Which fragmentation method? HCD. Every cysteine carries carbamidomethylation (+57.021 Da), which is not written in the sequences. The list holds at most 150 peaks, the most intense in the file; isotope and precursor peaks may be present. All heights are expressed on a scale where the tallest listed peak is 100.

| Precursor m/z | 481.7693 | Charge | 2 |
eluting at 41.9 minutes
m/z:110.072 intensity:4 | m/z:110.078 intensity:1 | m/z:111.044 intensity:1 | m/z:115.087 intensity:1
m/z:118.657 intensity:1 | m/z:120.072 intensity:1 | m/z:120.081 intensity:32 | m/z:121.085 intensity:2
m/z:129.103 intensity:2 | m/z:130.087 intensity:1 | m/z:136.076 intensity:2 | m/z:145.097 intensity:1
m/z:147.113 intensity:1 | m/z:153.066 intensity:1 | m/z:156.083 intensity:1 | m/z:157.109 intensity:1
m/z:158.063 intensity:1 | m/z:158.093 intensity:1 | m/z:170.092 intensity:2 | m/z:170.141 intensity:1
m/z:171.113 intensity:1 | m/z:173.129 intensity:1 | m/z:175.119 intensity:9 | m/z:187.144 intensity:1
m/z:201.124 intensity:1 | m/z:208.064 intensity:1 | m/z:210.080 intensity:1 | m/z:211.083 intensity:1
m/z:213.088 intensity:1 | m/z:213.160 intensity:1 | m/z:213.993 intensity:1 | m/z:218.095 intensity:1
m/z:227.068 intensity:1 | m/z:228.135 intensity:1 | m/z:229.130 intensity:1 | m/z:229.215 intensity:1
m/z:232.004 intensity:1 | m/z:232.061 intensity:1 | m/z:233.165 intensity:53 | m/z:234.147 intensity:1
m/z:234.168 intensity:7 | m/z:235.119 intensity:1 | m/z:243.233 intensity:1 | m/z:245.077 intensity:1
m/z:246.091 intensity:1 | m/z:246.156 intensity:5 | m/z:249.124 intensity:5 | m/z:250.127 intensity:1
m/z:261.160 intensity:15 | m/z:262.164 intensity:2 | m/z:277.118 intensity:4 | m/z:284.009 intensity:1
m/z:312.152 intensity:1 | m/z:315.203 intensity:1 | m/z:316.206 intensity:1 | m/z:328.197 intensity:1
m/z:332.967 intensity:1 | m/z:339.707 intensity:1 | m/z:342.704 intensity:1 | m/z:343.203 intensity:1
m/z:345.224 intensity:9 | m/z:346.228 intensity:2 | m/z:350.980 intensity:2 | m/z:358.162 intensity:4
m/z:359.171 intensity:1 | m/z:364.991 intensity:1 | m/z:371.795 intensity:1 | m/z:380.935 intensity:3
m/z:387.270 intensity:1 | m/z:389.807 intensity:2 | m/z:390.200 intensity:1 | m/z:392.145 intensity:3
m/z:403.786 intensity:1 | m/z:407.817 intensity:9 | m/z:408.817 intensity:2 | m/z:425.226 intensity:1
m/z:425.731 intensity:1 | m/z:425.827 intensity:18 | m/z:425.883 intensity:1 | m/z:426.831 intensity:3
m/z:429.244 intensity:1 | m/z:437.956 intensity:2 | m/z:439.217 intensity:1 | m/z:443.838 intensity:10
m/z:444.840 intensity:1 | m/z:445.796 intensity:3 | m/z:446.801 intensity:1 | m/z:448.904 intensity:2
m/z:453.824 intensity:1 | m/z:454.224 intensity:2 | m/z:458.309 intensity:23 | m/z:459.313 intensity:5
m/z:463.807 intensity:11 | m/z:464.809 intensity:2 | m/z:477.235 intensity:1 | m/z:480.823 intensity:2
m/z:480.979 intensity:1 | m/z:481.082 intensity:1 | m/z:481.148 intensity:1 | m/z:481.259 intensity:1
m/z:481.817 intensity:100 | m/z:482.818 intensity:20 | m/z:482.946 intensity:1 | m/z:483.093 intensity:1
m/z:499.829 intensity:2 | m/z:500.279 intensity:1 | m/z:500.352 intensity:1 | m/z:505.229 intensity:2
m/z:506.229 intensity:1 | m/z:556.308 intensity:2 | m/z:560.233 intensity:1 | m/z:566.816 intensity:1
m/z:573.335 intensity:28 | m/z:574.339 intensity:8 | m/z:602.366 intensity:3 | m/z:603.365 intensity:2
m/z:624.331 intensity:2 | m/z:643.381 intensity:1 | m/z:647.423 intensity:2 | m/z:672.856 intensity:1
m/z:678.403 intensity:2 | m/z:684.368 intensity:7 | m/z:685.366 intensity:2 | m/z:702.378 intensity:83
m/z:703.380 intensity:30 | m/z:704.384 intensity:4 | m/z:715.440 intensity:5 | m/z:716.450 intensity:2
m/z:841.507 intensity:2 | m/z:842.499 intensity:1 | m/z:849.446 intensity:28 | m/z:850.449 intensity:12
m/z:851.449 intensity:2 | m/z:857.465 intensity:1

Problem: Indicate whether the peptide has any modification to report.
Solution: The answer is no.

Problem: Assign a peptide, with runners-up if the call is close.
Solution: {"LFEDIVAR": 0.99}

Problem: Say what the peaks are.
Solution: y1 = 175.119; y2 = 246.156; y3 = 345.224; y4 = 458.309; y5 = 573.335; y6 = 702.378; y7 = 849.446; y7(2+) = 425.226; b2 = 261.160; b3 = 390.200; b4 = 505.229; y1-H2O = 157.109; y1-NH3 = 158.093; y2-NH3 = 229.130; y3-NH3 = 328.197; y5-NH3 = 556.308; y6-H2O = 684.368; a2 = 233.165; a4 = 477.235; int(VA) = 171.113; int(IV) = 213.160; int(ED-H2O) = 227.068; int(ED) = 245.077; int(FE-CO) = 249.124; int(FE) = 277.118; int(EDI) = 358.162; int(FED) = 392.145; immonium F = 120.081; immonium F M+1 = 121.085; a2 M+1 = 234.168; int(FE-CO) M+1 = 250.127; b2 M+1 = 262.164; y3 M+1 = 346.228; y7(2+) M+1 = 425.731; y4 M+1 = 459.313; b4 M+1 = 506.229; y5 M+1 = 574.339; y6-H2O M+1 = 685.366; y6 M+1 = 703.380; y6 M+2 = 704.384; y7 M+1 = 850.449; y7 M+2 = 851.449

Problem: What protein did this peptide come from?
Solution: Calcium/calmodulin-dependent protein kinase type II subunit beta (CAMK2B, Q13554), residues 98 to 105 (shared; other genes: 3).

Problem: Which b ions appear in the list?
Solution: b2, b3 and b4.

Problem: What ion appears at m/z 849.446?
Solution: Ion: y7. m/z: 849.446. Corresponds to the last 7 residues (FEDIVAR), charge 1+.

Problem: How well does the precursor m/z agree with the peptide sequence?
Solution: Taking 481.7689 as the calculated m/z, the error equals +0.8 ppm.